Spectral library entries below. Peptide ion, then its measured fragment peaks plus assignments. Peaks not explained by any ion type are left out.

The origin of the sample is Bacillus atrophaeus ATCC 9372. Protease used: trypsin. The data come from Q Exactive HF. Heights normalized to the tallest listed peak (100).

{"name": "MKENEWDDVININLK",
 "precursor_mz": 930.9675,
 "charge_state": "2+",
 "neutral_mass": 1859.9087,
 "ions": [[129.102, 100, "y1-H2O"], [130.086, 12, "y1-NH3"], [147.113, 25, "y1"], [260.144, 31, "b2"], [260.197, 22, "y2"], [357.211, 16, "y3-NH3"], [374.239, 60, "y3"], [389.181, 36, "b3"], [487.323, 19, "y4"], [601.364, 45, "y5"], [615.336, 14, "y10++"], [632.266, 18, "b5"], [714.452, 28, "y6"], [813.516, 14, "y7"], [922.435, 26, "precursor-NH3++"], [928.546, 23, "y8"], [1043.570, 43, "y9"], [1048.401, 12, "b8"], [1147.457, 26, "b9"], [1229.637, 64, "y10"], [1260.545, 21, "b10"], [1374.579, 15, "b11"], [1472.719, 24, "y12"], [1601.777, 32, "y13"]]}
Est. probability: 0.90

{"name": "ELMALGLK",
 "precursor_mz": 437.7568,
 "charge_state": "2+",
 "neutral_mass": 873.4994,
 "ions": [[84.081, 23, "Imm-K-NH3"], [86.097, 90, "Imm-L/I"], [104.053, 100, "Imm-M"], [129.102, 36, "y1-H2O"], [147.113, 30, "y1"], [215.138, 48, "a2"], [242.150, 18, "internal-ALG"], [260.196, 15, "y2"], [317.219, 56, "y3"], [356.165, 35, "b3-H2O"], [430.301, 30, "y4"], [501.337, 79, "y5"], [632.374, 56, "y6"]]}
Est. probability: 0.99

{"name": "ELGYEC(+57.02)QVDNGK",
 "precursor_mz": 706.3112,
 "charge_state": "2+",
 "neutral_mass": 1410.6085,
 "ions": [[129.103, 31, "y1-H2O"], [136.076, 100, "Imm-Y"], [193.097, 50, "internal-GY-CO"], [204.134, 31, "y2"], [215.138, 87, "a2"], [221.093, 15, "internal-GY"], [225.122, 30, "b2-H2O"], [300.153, 18, "b3"], [318.176, 20, "y3"], [350.133, 21, "internal-GYE"], [433.204, 63, "y4"], [445.209, 16, "b4-H2O"], [532.273, 30, "y5"], [803.343, 19, "y7-NH3"], [820.360, 59, "y7"], [949.393, 67, "y8"], [1169.491, 47, "y10"]]}
Est. probability: 0.99

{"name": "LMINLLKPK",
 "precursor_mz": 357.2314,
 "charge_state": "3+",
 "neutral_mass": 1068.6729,
 "ions": [[84.081, 10, "Imm-K-NH3"], [86.097, 100, "Imm-L/I"], [87.055, 2, "Imm-N"], [104.053, 11, "Imm-M"], [129.102, 17, "y1-H2O"], [130.086, 6, "y1-NH3"], [147.112, 11, "y1"], [199.180, 2, "internal-LL-CO"], [200.139, 18, "internal-IN-CO"], [217.136, 46, "a2"], [226.154, 4, "y2-H2O"], [227.174, 6, "internal-LL"], [228.134, 15, "internal-IN"], [242.185, 7, "internal-LK"], [244.165, 18, "y2"], [245.130, 8, "b2"], [341.218, 14, "internal-INL"], [359.172, 5, "internal-MIN"], [372.258, 8, "y3"], [413.281, 5, "y7++"], [444.260, 2, "a4"], [472.261, 2, "b4"], [485.341, 8, "y4"], [598.426, 9, "y5"], [695.444, 3, "y6-NH3"], [712.467, 23, "y6"]]}
Est. probability: 0.99